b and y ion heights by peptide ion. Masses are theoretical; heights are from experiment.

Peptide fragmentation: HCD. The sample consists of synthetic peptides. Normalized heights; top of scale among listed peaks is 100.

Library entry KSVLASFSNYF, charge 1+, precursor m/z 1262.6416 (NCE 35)
216.134: 21 [b(2)], 315.203: 30 [b(3)], 329.150: 20 [y(2)], 428.287: 47 [b(4)], 443.193: 5 [y(3)]
499.324: 100 [b(5)], 530.225: 3 [y(4)], 586.356: 60 [b(6)], 733.424: 55 [b(7)], 820.456: 37 [b(8)]
835.362: 3 [y(7)], 934.499: 37 [b(9)], 948.446: 6 [y(8)], 1097.563: 34 [b(10)]

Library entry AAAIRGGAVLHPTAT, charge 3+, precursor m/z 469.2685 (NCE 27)
120.066: 17 [y(1)], 143.081: 30 [b(2)], 191.103: 2 [y(2)], 214.119: 3 [b(3)], 389.203: 27 [y(4)]
509.301: 9 [b(11)(2+)], 540.301: 2 [y(11)(2+)], 596.844: 14 [y(12)(2+)], 597.347: 10 [b(7)], 608.352: 14 [b(13)(2+)]
632.362: 100 [y(13)(2+)], 639.346: 3 [y(6)], 643.870: 11 [b(14)(2+)], 667.881: 34 [y(14)(2+)], 668.384: 29 [b(8)]
767.452: 2 [b(9)], 880.536: 6 [b(10)], 1017.595: 4 [b(11)]

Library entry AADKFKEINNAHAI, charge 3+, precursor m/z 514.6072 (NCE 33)
132.102: 51 [y(1)], 143.081: 100 [b(2)], 203.139: 78 [y(2)], 258.108: 27 [b(3)], 320.164: 2 [y(6)(2+)]
331.187: 2 [b(6)(2+)], 340.198: 64 [y(3)], 376.706: 5 [y(7)(2+)], 386.203: 21 [b(4)], 395.708: 26 [b(7)(2+)]
411.235: 24 [y(4)], 441.227: 6 [y(8)(2+)], 452.250: 20 [b(8)(2+)], 505.275: 23 [y(9)(2+)], 509.272: 16 [b(9)(2+)]
525.278: 31 [y(5)], 533.272: 36 [b(5)], 566.293: 20 [b(10)(2+)], 578.809: 44 [y(10)(2+)], 601.812: 50 [b(11)(2+)]
639.321: 83 [y(6)], 642.857: 41 [y(11)(2+)], 661.367: 16 [b(6)], 670.341: 83 [b(12)(2+)], 700.370: 68 [y(12)(2+)]
705.860: 18 [b(13)(2+)], 735.889: 30 [y(13)(2+)], 752.405: 31 [y(7)], 790.409: 22 [b(7)], 881.448: 24 [y(8)]
903.493: 6 [b(8)], 1009.543: 14 [y(9)], 1131.579: 6 [b(10)], 1156.611: 9 [y(10)], 1202.616: 17 [b(11)]

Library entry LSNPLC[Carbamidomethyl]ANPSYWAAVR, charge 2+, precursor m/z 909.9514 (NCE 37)
175.119: 21 [y(1)], 201.123: 4 [b(2)], 274.187: 4 [y(2)], 315.166: 7 [b(3)], 345.224: 7 [y(3)]
412.219: 7 [b(4)], 416.262: 11 [y(4)], 602.341: 13 [y(5)], 765.404: 8 [y(6)], 852.436: 8 [y(7)]
949.489: 100 [y(8)], 1063.532: 42 [y(9)], 1134.569: 43 [y(10)], 1294.600: 59 [y(11)], 1407.684: 12 [y(12)]
1504.737: 21 [y(13)]

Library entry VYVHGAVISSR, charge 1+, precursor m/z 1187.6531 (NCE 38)
175.119: 20 [y(1)], 262.151: 10 [y(2)], 263.139: 28 [b(2)], 349.183: 8 [y(3)], 362.207: 4 [b(3)]
462.267: 9 [y(4)], 499.266: 28 [b(4)], 556.288: 46 [b(5)], 561.336: 6 [y(5)], 627.325: 100 [b(6)]
632.373: 5 [y(6)], 689.394: 15 [y(7)], 726.393: 49 [b(7)], 826.453: 9 [y(8)], 839.477: 11 [b(8)]
925.521: 4 [y(9)], 926.509: 5 [b(9)]

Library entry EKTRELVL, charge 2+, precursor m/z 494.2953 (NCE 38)
132.102: 49 [y(1)], 231.170: 20 [y(2)], 258.145: 5 [b(2)], 322.672: 7 [b(5)(2+)], 379.214: 9 [b(6)(2+)]
428.748: 3 [b(7)(2+)], 429.774: 4 [y(7)(2+)], 515.294: 9 [b(4)], 629.398: 9 [y(5)], 644.336: 34 [b(5)]
730.446: 100 [y(6)], 757.420: 68 [b(6)], 856.489: 22 [b(7)], 858.541: 5 [y(7)]

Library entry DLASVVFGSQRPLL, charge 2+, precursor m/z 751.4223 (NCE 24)
229.118: 25 [b(2)], 245.186: 2 [y(2)], 300.155: 28 [b(3)], 342.239: 54 [y(3)], 387.187: 24 [b(4)]
459.264: 3 [y(8)(2+)], 486.256: 39 [b(5)], 498.340: 23 [y(4)], 508.798: 4 [y(9)(2+)], 558.332: 3 [y(10)(2+)]
580.807: 9 [b(11)(2+)], 585.324: 50 [b(6)], 601.848: 7 [y(11)(2+)], 626.398: 14 [y(5)], 629.333: 2 [b(12)(2+)]
637.367: 9 [y(12)(2+)], 685.875: 6 [b(13)(2+)], 713.430: 26 [y(6)], 732.393: 17 [b(7)], 770.452: 91 [y(7)]
789.414: 6 [b(8)], 876.446: 3 [b(9)], 917.520: 100 [y(8)], 1004.505: 3 [b(10)], 1016.589: 74 [y(9)]
1115.657: 12 [y(10)], 1160.606: 26 [b(11)], 1202.689: 11 [y(11)], 1273.726: 2 [y(12)]

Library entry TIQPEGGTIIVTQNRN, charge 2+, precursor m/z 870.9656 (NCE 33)
133.061: 5 [y(1)], 215.139: 37 [b(2)], 289.162: 4 [y(2)], 343.198: 22 [b(3)], 403.205: 8 [y(3)]
531.263: 11 [y(4)], 569.293: 2 [b(5)], 632.311: 46 [y(5)], 651.344: 1 [y(12)(2+)], 683.336: 2 [b(7)]
699.870: 29 [y(13)(2+)], 731.379: 46 [y(6)], 844.464: 49 [y(7)], 957.548: 20 [y(8)], 1058.595: 11 [y(9)]
1115.617: 10 [y(10)], 1172.638: 32 [y(11)], 1301.681: 12 [y(12)], 1398.734: 100 [y(13)], 1526.792: 4 [y(14)]

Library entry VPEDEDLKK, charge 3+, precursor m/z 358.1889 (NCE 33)
147.113: 100 [y(1)], 194.650: 72 [y(3)(2+)], 197.128: 9 [b(2)], 252.163: 6 [y(4)(2+)], 275.208: 89 [y(2)]
374.198: 7 [y(6)(2+)], 388.292: 41 [y(3)], 441.198: 5 [b(4)], 487.245: 14 [y(8)(2+)], 503.319: 24 [y(4)]
632.361: 22 [y(5)], 747.388: 40 [y(6)], 876.431: 38 [y(7)]

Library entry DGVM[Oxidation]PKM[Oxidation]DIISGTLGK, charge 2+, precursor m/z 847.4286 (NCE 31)
147.113: 33 [y(1)], 204.134: 90 [y(2)], 272.124: 100 [b(3)], 317.218: 52 [y(3)], 418.266: 19 [y(4)]
419.159: 62 [b(4)], 475.287: 24 [y(5)], 510.230: 5 [b(9)(2+)], 562.320: 71 [y(6)], 610.289: 10 [b(11)(2+)]
638.352: 76 [y(12)(2+)], 675.404: 24 [y(7)], 711.870: 33 [y(13)(2+)], 788.488: 19 [y(8)], 789.915: 52 [y(15)(2+)]
903.515: 19 [y(9)], 906.370: 14 [b(8)], 1019.454: 19 [b(9)], 1050.550: 24 [y(10)], 1132.538: 14 [b(10)]
1275.698: 71 [y(12)]

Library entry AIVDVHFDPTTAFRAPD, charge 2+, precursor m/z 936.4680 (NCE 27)
185.128: 17 [b(2)], 399.224: 34 [b(4)], 458.236: 8 [y(4)], 498.292: 18 [b(5)], 605.304: 11 [y(5)]
635.351: 40 [b(6)], 676.341: 10 [y(6)], 687.826: 80 [y(12)(2+)], 737.360: 42 [y(13)(2+)], 782.420: 21 [b(7)]
794.873: 19 [y(14)(2+)], 821.423: 24 [b(15)(2+)], 844.407: 29 [y(15)(2+)], 897.446: 57 [b(8)], 975.489: 100 [y(9)]
1090.516: 43 [y(10)], 1237.585: 49 [y(11)], 1374.644: 38 [y(12)], 1473.712: 7 [y(13)]

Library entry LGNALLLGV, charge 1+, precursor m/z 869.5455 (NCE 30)
171.113: 4 [b(2)], 175.108: 2 [y(2)], 285.156: 30 [b(3)], 288.192: 9 [y(3)], 356.193: 89 [b(4)]
401.276: 5 [y(4)], 469.277: 100 [b(5)], 582.361: 65 [b(6)], 695.445: 12 [b(7)], 752.466: 7 [b(8)]

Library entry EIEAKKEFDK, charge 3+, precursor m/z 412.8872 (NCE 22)
147.113: 34 [y(1)], 243.134: 13 [b(2)], 262.140: 5 [y(2)], 269.629: 1 [y(4)(2+)], 333.676: 15 [y(5)(2+)]
397.724: 20 [y(6)(2+)], 409.208: 12 [y(3)], 433.243: 100 [y(7)(2+)], 497.764: 93 [y(8)(2+)], 538.251: 8 [y(4)]
545.774: 33 [b(9)(2+)], 554.306: 11 [y(9)(2+)], 666.346: 5 [y(5)]

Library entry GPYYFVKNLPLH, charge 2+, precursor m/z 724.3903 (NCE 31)
155.081: 18 [b(2)], 156.077: 100 [y(1)], 269.161: 11 [y(2)], 318.145: 29 [b(3)], 366.214: 33 [y(3)]
479.298: 5 [y(4)], 481.208: 6 [b(4)], 484.290: 2 [y(8)(2+)], 565.821: 8 [y(9)(2+)], 593.341: 7 [y(5)]
628.277: 5 [b(5)], 647.353: 2 [y(10)(2+)], 721.436: 18 [y(6)], 727.345: 7 [b(6)], 820.504: 15 [y(7)]
855.440: 2 [b(7)], 967.572: 20 [y(8)], 969.483: 3 [b(8)], 1082.567: 12 [b(9)], 1130.636: 10 [y(9)]
1179.620: 7 [b(10)], 1292.704: 13 [b(11)], 1293.699: 12 [y(10)]